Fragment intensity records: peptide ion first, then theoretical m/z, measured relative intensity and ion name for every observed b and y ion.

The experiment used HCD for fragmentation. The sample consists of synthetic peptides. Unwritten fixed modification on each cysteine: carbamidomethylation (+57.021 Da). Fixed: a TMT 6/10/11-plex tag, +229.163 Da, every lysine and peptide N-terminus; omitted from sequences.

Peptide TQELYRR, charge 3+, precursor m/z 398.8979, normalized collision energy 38
175.119: 100 y1;
247.645: 8 y3++;
304.187: 40 y4++;
331.218: 30 b1;
368.709: 4 y5++;
432.737: 13 y6++;
459.276: 48 b2;
494.283: 12 y3;
510.787: 9 b6++;
588.319: 50 b3;
701.403: 9 b4;
864.466: 4 y6

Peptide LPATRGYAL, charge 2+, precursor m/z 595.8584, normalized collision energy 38
132.102: 7 y1;
203.139: 11 y2;
343.254: 79 b1;
384.750: 15 b5++;
413.261: 4 b6++;
424.735: 2 y8++;
440.307: 2 b2;
494.793: 5 b7++;
511.344: 11 b3;
530.311: 8 b8++;
579.325: 3 y5;
612.392: 8 b4;
680.373: 3 y6;
848.462: 100 y8

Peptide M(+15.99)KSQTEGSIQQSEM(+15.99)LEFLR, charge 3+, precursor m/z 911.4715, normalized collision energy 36
175.119: 21 y1;
288.203: 5 y2;
367.735: 1 b2++;
377.206: 2 b1;
411.251: 2 b3++;
435.271: 20 y3;
475.281: 4 b4++;
525.805: 4 b5++;
564.314: 8 y4;
590.326: 11 b6++;
618.837: 9 b7++;
662.353: 30 b8++;
677.398: 12 y5;
718.895: 11 b9++;
782.924: 15 b10++;
824.433: 5 y6;
846.953: 10 b11++;
890.469: 100 b12++;
953.476: 3 y7;
954.990: 5 b13++;
1040.508: 12 y8;
1168.567: 9 y9;
1178.604: 4 y18++;
1179.644: 4 b6;
1296.625: 9 y10;
1323.698: 4 b8;
1409.709: 3 y11;
1436.782: 3 b9;
1496.741: 2 y12;
1553.763: 3 y13;
1682.805: 1 y14

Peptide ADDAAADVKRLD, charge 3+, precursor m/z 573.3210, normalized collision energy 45
134.045: 2 y1;
247.129: 3 y2;
301.207: 23 b1;
380.748: 3 y4++;
403.230: 10 y3;
416.234: 37 b2;
430.282: 66 y5++;
487.795: 2 y6++;
523.314: 2 y7++;
531.261: 100 b3;
558.832: 4 y8++;
594.351: 28 y9++;
602.298: 61 b4;
651.864: 11 y10++;
658.367: 7 b9++;
673.335: 37 b5;
709.378: 3 y11++;
744.373: 12 b6;
859.399: 44 b7;
859.556: 4 y5;
958.468: 5 b8;
1045.620: 2 y7;
1116.657: 3 y8

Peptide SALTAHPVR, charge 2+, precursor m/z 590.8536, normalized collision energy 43
175.119: 86 y1;
274.187: 11 y2;
317.202: 22 b1;
371.240: 33 y3;
388.239: 28 b2;
405.737: 27 b6++;
501.323: 24 b3;
508.299: 14 y4;
579.336: 13 y5;
602.371: 68 b4;
673.408: 100 b5;
810.467: 28 b6

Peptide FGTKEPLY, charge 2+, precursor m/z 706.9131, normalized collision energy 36
182.081: 2 y1;
295.165: 8 y2;
377.239: 30 b1;
392.218: 10 y3;
434.260: 13 b2;
446.786: 21 b4++;
511.308: 100 b5++;
535.308: 14 b3;
559.834: 44 b6++;
616.376: 43 b7++;
878.518: 6 y5;
892.566: 5 b4;
979.566: 4 y6;
1021.608: 8 b5;
1036.588: 17 y7

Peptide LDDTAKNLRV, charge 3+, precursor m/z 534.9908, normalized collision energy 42
118.086: 3 y1;
274.187: 6 y2;
343.254: 21 b1;
387.271: 7 y3;
429.790: 3 y5++;
458.281: 53 b2;
465.308: 5 y6++;
501.314: 16 y4;
515.832: 56 y7++;
551.829: 55 b6++;
573.308: 100 b3;
608.851: 64 b7++;
630.859: 13 y9++;
665.393: 30 b8++;
745.393: 9 b5;
1030.657: 2 y7;
1260.711: 2 y9

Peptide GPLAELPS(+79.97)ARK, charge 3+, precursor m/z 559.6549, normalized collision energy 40
266.692: 4 y2++;
287.192: 21 b1;
302.211: 23 y3++;
376.276: 45 y1;
384.244: 3 b2;
497.328: 23 b3;
568.366: 48 b4;
697.408: 100 b5;
810.492: 20 b6

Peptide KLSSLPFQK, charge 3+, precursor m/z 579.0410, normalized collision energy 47
294.218: 35 b1++;
350.760: 32 b2++;
374.731: 2 y4++;
376.276: 85 y1;
394.276: 100 b3++;
437.792: 99 b4++;
494.334: 29 b5++;
504.334: 72 y2;
542.860: 3 b6++;
587.428: 44 b1;
651.403: 56 y3;
700.512: 13 b2;
748.456: 69 y4;
787.544: 22 b3;
861.540: 3 y5;
874.576: 26 b4;
948.572: 2 y6;
987.660: 7 b5;
1035.604: 4 y7;
1148.688: 2 y8

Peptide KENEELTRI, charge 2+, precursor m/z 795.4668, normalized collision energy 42
288.203: 13 y2;
389.251: 26 y3;
480.282: 17 b4++;
502.335: 25 y4;
544.803: 100 b5++;
587.428: 13 b1;
601.345: 25 b6++;
631.377: 20 y5;
651.869: 11 b7++;
716.471: 8 b2;
729.919: 18 b8++;
760.420: 7 y6;
830.514: 9 b3;
874.463: 15 y7;
959.556: 21 b4;
1088.599: 23 b5;
1201.683: 7 b6

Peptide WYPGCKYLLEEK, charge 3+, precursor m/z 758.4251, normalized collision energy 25
376.276: 20 y1;
416.250: 32 b1;
505.318: 20 y2;
579.313: 46 b2;
625.841: 15 b6++;
634.361: 15 y3;
690.929: 6 y7++;
707.373: 29 b7++;
747.445: 21 y4;
763.915: 36 b8++;
799.455: 5 y9++;
820.457: 29 b9++;
847.981: 100 y10++;
860.529: 13 y5;
884.978: 37 b10++;
929.513: 69 y11++;
949.500: 23 b11++;
1023.592: 13 y6

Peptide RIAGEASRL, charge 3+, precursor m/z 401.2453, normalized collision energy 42
132.102: 15 y1;
188.121: 1 y3++;
193.639: 79 b1++;
285.700: 4 b3++;
288.203: 8 y2;
314.211: 16 b4++;
375.235: 29 y3;
378.732: 100 b5++;
386.271: 20 b1;
414.250: 20 b6++;
446.272: 53 y4;
457.766: 18 b7++;
575.315: 9 y5;
627.414: 3 b4;
632.336: 24 y6;
703.373: 29 y7;
756.457: 12 b5;
816.457: 5 y8;
827.494: 3 b6;
914.526: 1 b7

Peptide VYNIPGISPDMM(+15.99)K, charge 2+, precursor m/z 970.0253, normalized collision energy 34
329.239: 38 b1;
376.276: 14 y1;
492.302: 21 b2;
523.311: 2 y2;
606.345: 100 b3;
610.814: 5 y9++;
654.352: 13 y3;
719.429: 86 b4;
816.482: 2 b5;
866.431: 11 y5;
873.503: 6 b6;
953.463: 9 y6;
986.587: 10 b7;
1066.547: 1 y7;
1073.619: 7 b8;
1123.569: 2 y8;
1220.622: 30 y9;
1285.699: 6 b10;
1333.706: 2 y10;
1447.749: 1 y11;
1610.812: 2 y12

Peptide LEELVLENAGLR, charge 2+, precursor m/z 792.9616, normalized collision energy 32
175.119: 58 y1;
288.203: 4 y2;
343.254: 65 b1;
345.224: 10 y3;
416.262: 13 y4;
472.297: 59 b2;
530.305: 66 y5;
601.339: 64 b3;
659.347: 19 y6;
714.424: 61 b4;
772.431: 46 y7;
813.492: 100 b5;
871.500: 41 y8;
926.576: 48 b6;
984.584: 47 y9;
1055.619: 51 b7;
1113.626: 48 y10;
1169.661: 17 b8;
1240.699: 16 b9;
1242.669: 74 y11;
1297.720: 20 b10